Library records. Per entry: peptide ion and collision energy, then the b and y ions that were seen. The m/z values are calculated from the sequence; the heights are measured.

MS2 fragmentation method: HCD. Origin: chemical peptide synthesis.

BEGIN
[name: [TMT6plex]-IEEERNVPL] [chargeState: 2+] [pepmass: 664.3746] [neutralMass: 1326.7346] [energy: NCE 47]
| mz | RelativeIntensity | annotation |
| ----- | ----- | ----- |
| 229.155 | 100 | y2 |
| 328.223 | 3 | y3 |
| 343.254 | 50 | b1 |
| 443.745 | 48 | b5(2+) |
| 472.297 | 58 | b2 |
| 500.767 | 20 | b6(2+) |
| 598.367 | 16 | y5 |
| 601.339 | 60 | b3 |
| 727.410 | 18 | y6 |
| 730.382 | 44 | b4 |
| 856.452 | 9 | y7 |
| 886.483 | 3 | b5 |
| 985.495 | 9 | y8 |
| 1000.526 | 2 | b6 |
| 1099.594 | 2 | b7 |
END

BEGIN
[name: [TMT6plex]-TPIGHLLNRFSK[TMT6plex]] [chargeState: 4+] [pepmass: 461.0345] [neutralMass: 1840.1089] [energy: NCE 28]
| mz | RelativeIntensity | annotation |
| ----- | ----- | ----- |
| 331.218 | 19 | b1 |
| 368.221 | 50 | b5(2+) |
| 415.254 | 44 | y8(3+) |
| 424.763 | 12 | b6(2+) |
| 434.261 | 19 | y9(3+) |
| 440.764 | 12 | y5(2+) |
| 497.306 | 88 | y6(2+) |
| 541.355 | 12 | b3 |
| 553.848 | 100 | y7(2+) |
| 598.376 | 38 | b4 |
| 622.377 | 12 | y8(2+) |
| 650.888 | 25 | y9(2+) |
END

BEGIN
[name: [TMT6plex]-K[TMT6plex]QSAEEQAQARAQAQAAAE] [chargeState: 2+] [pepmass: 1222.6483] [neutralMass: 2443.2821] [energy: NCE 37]
| mz | RelativeIntensity | annotation |
| ----- | ----- | ----- |
| 587.428 | 100 | b1 |
| 715.487 | 38 | b2 |
| 729.901 | 24 | b9(2+) |
| 802.519 | 18 | b3 |
| 843.470 | 19 | b11(2+) |
| 873.556 | 13 | b4 |
| 878.989 | 16 | b12(2+) |
| 943.018 | 25 | b13(2+) |
| 978.537 | 15 | b14(2+) |
| 986.501 | 17 | y10 |
| 1002.598 | 32 | b5 |
| 1042.566 | 26 | b15(2+) |
| 1078.085 | 25 | b16(2+) |
| 1131.641 | 25 | b6 |
| 1259.700 | 13 | b7 |
| 1313.656 | 19 | y13 |
| 1442.698 | 18 | y14 |
END

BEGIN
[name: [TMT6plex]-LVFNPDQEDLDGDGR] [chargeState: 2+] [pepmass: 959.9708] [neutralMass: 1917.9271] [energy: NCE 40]
| mz | RelativeIntensity | annotation |
| ----- | ----- | ----- |
| 175.119 | 13 | y1 |
| 232.140 | 100 | y2 |
| 343.254 | 68 | b1 |
| 347.167 | 3 | y3 |
| 404.189 | 48 | y4 |
| 442.323 | 43 | b2 |
| 519.216 | 4 | y5 |
| 589.391 | 18 | b3 |
| 632.300 | 20 | y6 |
| 703.434 | 19 | b4 |
| 747.327 | 5 | y7 |
| 800.487 | 2 | b5 |
| 876.369 | 1 | y8 |
| 915.514 | 5 | b6 |
| 1004.428 | 7 | y9 |
| 1119.455 | 1 | y10 |
| 1216.508 | 4 | y11 |
| 1287.642 | 1 | b9 |
| 1330.551 | 1 | y12 |
| 1477.619 | 2 | y13 |
END

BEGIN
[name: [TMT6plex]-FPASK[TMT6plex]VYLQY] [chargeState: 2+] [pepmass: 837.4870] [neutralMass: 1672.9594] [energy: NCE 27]
| mz | RelativeIntensity | annotation |
| ----- | ----- | ----- |
| 310.140 | 5 | y2 |
| 377.239 | 73 | b1 |
| 495.313 | 6 | b5(2+) |
| 544.847 | 21 | b6(2+) |
| 545.328 | 9 | b3 |
| 626.379 | 38 | b7(2+) |
| 632.361 | 3 | b4 |
| 649.371 | 13 | y9(2+) |
| 682.921 | 68 | b8(2+) |
| 746.950 | 100 | b9(2+) |
| 989.618 | 7 | b5 |
| 1042.613 | 5 | y6 |
| 1088.687 | 5 | b6 |
| 1129.646 | 6 | y7 |
| 1200.683 | 3 | y8 |
| 1251.750 | 5 | b7 |
| 1297.735 | 86 | y9 |
| 1364.834 | 5 | b8 |
END

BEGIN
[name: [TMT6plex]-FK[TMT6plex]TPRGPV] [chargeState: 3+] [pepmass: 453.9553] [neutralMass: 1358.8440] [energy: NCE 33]
| mz | RelativeIntensity | annotation |
| ----- | ----- | ----- |
| 118.086 | 2 | y1 |
| 215.139 | 66 | y2 |
| 272.160 | 32 | y3 |
| 367.752 | 24 | b2(2+) |
| 377.239 | 37 | b1 |
| 418.276 | 100 | b3(2+) |
| 428.262 | 5 | y4 |
| 466.802 | 12 | b4(2+) |
| 492.314 | 29 | y7(2+) |
| 525.314 | 22 | y5 |
| 544.853 | 15 | b5(2+) |
| 573.363 | 2 | b6(2+) |
| 626.362 | 12 | y6 |
END

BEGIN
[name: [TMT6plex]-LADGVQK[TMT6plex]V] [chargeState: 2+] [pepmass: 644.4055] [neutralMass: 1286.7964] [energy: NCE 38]
| mz | RelativeIntensity | annotation |
| ----- | ----- | ----- |
| 343.254 | 44 | b1 |
| 414.291 | 26 | b2 |
| 475.344 | 23 | y2 |
| 529.318 | 100 | b3 |
| 585.866 | 31 | b7(2+) |
| 603.403 | 28 | y3 |
| 685.408 | 25 | b5 |
| 702.471 | 6 | y4 |
| 759.493 | 67 | y5 |
| 813.467 | 22 | b6 |
| 874.520 | 20 | y6 |
| 945.557 | 30 | y7 |
END

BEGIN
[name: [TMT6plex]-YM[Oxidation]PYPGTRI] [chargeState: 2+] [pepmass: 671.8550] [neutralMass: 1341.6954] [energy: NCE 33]
| mz | RelativeIntensity | annotation |
| ----- | ----- | ----- |
| 132.102 | 3 | y1 |
| 288.203 | 7 | y2 |
| 389.251 | 3 | y3 |
| 393.234 | 100 | b1 |
| 446.272 | 2 | y4 |
| 475.742 | 3 | y8(2+) |
| 540.269 | 63 | b2 |
| 543.325 | 35 | y5 |
| 606.308 | 52 | b8(2+) |
| 637.322 | 4 | b3 |
| 706.388 | 5 | y6 |
| 800.385 | 52 | b4 |
| 803.441 | 73 | y7 |
| 950.476 | 15 | y8 |
| 954.459 | 5 | b6 |
| 1055.507 | 5 | b7 |
END

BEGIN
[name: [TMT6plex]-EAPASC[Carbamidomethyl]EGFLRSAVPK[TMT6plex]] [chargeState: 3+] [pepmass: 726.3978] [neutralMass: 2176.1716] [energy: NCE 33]
| mz | RelativeIntensity | annotation |
| ----- | ----- | ----- |
| 237.168 | 5 | y2(2+) |
| 359.213 | 57 | b1 |
| 376.276 | 11 | y1 |
| 430.250 | 56 | b2 |
| 443.787 | 4 | y6(2+) |
| 473.328 | 100 | y2 |
| 500.329 | 3 | y7(2+) |
| 527.303 | 2 | b3 |
| 572.397 | 9 | y3 |
| 598.340 | 9 | b4 |
| 602.374 | 69 | y9(2+) |
| 643.434 | 6 | y4 |
| 666.896 | 4 | y10(2+) |
| 685.372 | 6 | b5 |
| 724.364 | 14 | b11(2+) |
| 730.466 | 14 | y5 |
| 767.880 | 4 | b12(2+) |
| 790.427 | 4 | y12(2+) |
| 845.402 | 4 | b6 |
| 852.932 | 12 | b14(2+) |
| 874.472 | 40 | y14(2+) |
| 909.990 | 25 | y15(2+) |
| 1031.467 | 6 | b8 |
END